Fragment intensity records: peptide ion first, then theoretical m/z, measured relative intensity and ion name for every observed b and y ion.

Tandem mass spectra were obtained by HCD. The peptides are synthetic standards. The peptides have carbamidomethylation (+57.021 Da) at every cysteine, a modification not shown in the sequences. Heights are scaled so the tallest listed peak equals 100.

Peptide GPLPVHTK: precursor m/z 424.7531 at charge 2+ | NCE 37
147.113 | 24 y1; 155.081 | 100 b2;
248.160 | 17 y2; 268.166 | 3 b3;
385.219 | 39 y3; 484.288 | 6 y4;
581.341 | 39 y5; 694.425 | 8 y6

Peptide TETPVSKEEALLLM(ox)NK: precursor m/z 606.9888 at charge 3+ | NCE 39
147.113 | 25 y1; 231.098 | 100 b2;
261.156 | 31 y2; 332.145 | 12 b3;
408.191 | 28 y3; 521.275 | 36 y4;
634.359 | 27 y5; 646.350 | 4 y11²⁺;
743.393 | 2 b7; 744.411 | 5 y13²⁺;
747.443 | 8 y6; 794.934 | 2 y14²⁺;
818.480 | 7 y7; 859.456 | 2 y15²⁺;
947.523 | 7 y8; 1001.479 | 3 b9;
1072.516 | 3 b10; 1076.566 | 10 y9;
1291.693 | 5 y11

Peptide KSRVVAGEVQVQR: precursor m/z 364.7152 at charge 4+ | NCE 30
175.119 | 41 y1; 201.627 | 3 y3²⁺;
236.156 | 1 b4²⁺; 285.690 | 4 b5²⁺;
303.178 | 57 y2; 321.208 | 6 b6²⁺;
349.719 | 25 b7²⁺; 372.235 | 2 b3;
402.246 | 100 y3; 414.240 | 93 b8²⁺;
414.242 | 93 y11³⁺; 463.775 | 19 b9²⁺;
471.304 | 3 b4; 527.804 | 2 b10²⁺;
530.305 | 25 y4; 570.372 | 10 b5;
641.409 | 8 b6; 698.431 | 15 b7;
827.473 | 39 b8; 926.542 | 3 b9

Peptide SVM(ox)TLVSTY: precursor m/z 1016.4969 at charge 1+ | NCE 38
182.081 | 9 y1; 187.108 | 43 b2;
334.143 | 100 b3; 435.191 | 64 b4;
548.275 | 8 b5

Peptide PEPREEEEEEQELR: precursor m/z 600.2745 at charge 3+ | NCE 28
175.119 | 3 y1; 227.103 | 18 b2;
288.203 | 4 y2; 337.677 | 1 y5²⁺;
369.674 | 1 b6²⁺; 417.246 | 3 y3;
434.196 | 3 b7²⁺; 498.717 | 4 b8²⁺;
545.304 | 7 y4; 563.238 | 5 b9²⁺;
627.760 | 4 b10²⁺; 674.347 | 7 y5;
691.789 | 2 b11²⁺; 738.334 | 2 y11²⁺;
738.342 | 2 b6; 756.310 | 2 b12²⁺;
786.860 | 100 y12²⁺; 803.389 | 5 y6;
851.382 | 11 y13²⁺; 867.384 | 2 b7;
932.432 | 2 y7; 996.427 | 2 b8;
1061.475 | 1 y8; 1125.469 | 1 b9;
1254.512 | 1 b10

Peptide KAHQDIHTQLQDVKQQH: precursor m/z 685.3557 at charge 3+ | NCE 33
156.077 | 100 y1; 200.139 | 10 b2;
284.135 | 9 y2; 337.198 | 9 b3;
412.194 | 11 y3; 415.717 | 18 b7²⁺;
441.725 | 5 y7²⁺; 466.241 | 15 b8²⁺;
530.270 | 26 b9²⁺; 540.289 | 16 y4;
562.296 | 4 y9²⁺; 580.284 | 26 b5;
586.812 | 12 b10²⁺; 612.820 | 4 y10²⁺;
639.357 | 15 y5; 650.841 | 8 b11²⁺;
681.350 | 10 y11²⁺; 693.368 | 14 b6;
708.355 | 30 b12²⁺; 737.892 | 10 y12²⁺;
754.384 | 16 y6; 757.889 | 7 b13²⁺;
795.405 | 6 y13²⁺; 821.937 | 6 b14²⁺;
830.427 | 16 b7; 859.434 | 12 y14²⁺;
882.443 | 13 y7; 885.966 | 9 b15²⁺;
927.964 | 7 y15²⁺; 949.995 | 7 b16²⁺;
963.482 | 8 y16²⁺; 995.527 | 17 y8;
1123.585 | 4 y9; 1224.633 | 4 y10

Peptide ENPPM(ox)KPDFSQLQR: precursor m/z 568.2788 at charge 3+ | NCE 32
175.119 | 21 y1; 244.093 | 19 b2;
303.178 | 12 y2; 416.262 | 26 y3;
495.754 | 8 y8²⁺; 544.320 | 26 y4;
559.801 | 16 y9²⁺; 631.352 | 28 y5;
633.319 | 10 y10²⁺; 681.845 | 77 y11²⁺;
730.372 | 100 y12²⁺; 778.421 | 27 y6;
893.448 | 10 y7; 990.500 | 94 y8;
1118.595 | 13 y9

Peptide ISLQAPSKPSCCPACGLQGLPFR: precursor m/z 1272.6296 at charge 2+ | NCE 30
175.119 | 13 y1; 201.123 | 8 b2;
419.240 | 41 y3; 442.266 | 13 b4;
513.303 | 27 b5; 532.324 | 4 y4;
589.346 | 13 y5; 610.356 | 3 b6;
717.404 | 8 y6; 825.483 | 15 b8;
830.488 | 5 y7; 860.392 | 9 y15²⁺;
887.510 | 7 y8; 924.439 | 13 y16²⁺;
967.955 | 3 y17²⁺; 1016.482 | 93 y18²⁺;
1047.540 | 8 y9; 1052.000 | 39 y19²⁺;
1116.030 | 7 y20²⁺; 1172.572 | 13 y21²⁺;
1215.630 | 25 y11; 1216.088 | 8 y22²⁺;
1329.629 | 5 b12; 1375.661 | 9 y12;
1535.692 | 7 y13; 1622.724 | 4 y14;
1719.776 | 100 y15; 1934.903 | 3 y17

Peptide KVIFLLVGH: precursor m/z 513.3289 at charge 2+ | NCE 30
156.077 | 100 y1; 213.098 | 7 y2;
228.171 | 4 b2; 312.167 | 4 y3;
341.255 | 2 b3; 425.251 | 3 y4;
538.335 | 4 y5; 685.403 | 6 y6;
798.487 | 8 y7; 813.560 | 1 b7;
897.556 | 3 y8

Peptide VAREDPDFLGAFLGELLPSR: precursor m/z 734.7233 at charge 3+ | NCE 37
171.113 | 9 b2; 175.119 | 17 y1;
327.214 | 3 b3; 359.204 | 58 y3;
392.185 | 3 b7²⁺; 456.257 | 3 b4;
465.719 | 10 b8²⁺; 472.288 | 32 y4;
522.261 | 4 b9²⁺; 550.772 | 14 b10²⁺;
571.283 | 38 b5; 585.372 | 26 y5;
586.291 | 5 b11²⁺; 659.825 | 3 b12²⁺;
714.414 | 16 y6; 771.436 | 100 y7;
783.363 | 44 b7; 809.399 | 2 b15²⁺;
884.520 | 28 y8; 930.432 | 31 b8;
1016.529 | 2 y18²⁺; 1031.588 | 16 y9;
1043.516 | 6 b9; 1100.537 | 9 b10;
1102.625 | 6 y10; 1159.647 | 14 y11;
1171.574 | 30 b11; 1318.643 | 9 b12